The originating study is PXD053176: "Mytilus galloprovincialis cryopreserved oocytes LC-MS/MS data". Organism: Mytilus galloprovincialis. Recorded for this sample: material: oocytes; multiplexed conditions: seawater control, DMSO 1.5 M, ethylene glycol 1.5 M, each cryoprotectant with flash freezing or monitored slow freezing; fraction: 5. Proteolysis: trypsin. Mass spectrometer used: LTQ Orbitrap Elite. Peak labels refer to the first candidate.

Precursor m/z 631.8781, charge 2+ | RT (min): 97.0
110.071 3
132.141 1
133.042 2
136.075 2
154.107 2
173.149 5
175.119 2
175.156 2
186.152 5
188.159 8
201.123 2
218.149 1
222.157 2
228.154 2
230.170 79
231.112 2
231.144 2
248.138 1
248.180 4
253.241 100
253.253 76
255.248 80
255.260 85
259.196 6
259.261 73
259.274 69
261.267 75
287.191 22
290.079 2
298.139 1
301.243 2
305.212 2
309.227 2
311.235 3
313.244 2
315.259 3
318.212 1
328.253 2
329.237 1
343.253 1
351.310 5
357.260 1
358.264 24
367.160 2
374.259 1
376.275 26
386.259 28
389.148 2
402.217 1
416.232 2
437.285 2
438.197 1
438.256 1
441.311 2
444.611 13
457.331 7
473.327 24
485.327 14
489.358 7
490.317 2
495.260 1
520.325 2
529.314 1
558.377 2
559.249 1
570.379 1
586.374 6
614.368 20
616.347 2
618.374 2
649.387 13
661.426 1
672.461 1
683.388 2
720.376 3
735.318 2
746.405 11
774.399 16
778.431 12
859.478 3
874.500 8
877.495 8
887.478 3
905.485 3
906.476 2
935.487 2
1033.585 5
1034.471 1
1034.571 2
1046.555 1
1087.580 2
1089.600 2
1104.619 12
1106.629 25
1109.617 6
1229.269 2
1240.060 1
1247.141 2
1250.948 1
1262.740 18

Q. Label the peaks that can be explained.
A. y1 = 376.275 | y2 = 489.358 | y3 = 649.387 | y4 = 778.431 | y5 = 877.495 | b1 = 287.191 | b2 = 386.259 | b3 = 485.327 | b4 = 614.368 | b5 = 774.399 | b6 = 887.478 | a1 = 259.196 | a2 = 358.264 | a3 = 457.331 | a4 = 586.374 | a5 = 746.405 | imm C(cam) = 133.042 | tag ion = 230.170

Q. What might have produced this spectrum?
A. (+229.16)-GVVEC(+57.02)LK(+229.16)
Probability correct: 99%

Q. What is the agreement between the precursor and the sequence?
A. Error -4.2 ppm vs. calculated m/z 631.8808.

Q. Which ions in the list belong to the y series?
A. y1, y2, y3, y4 and y5.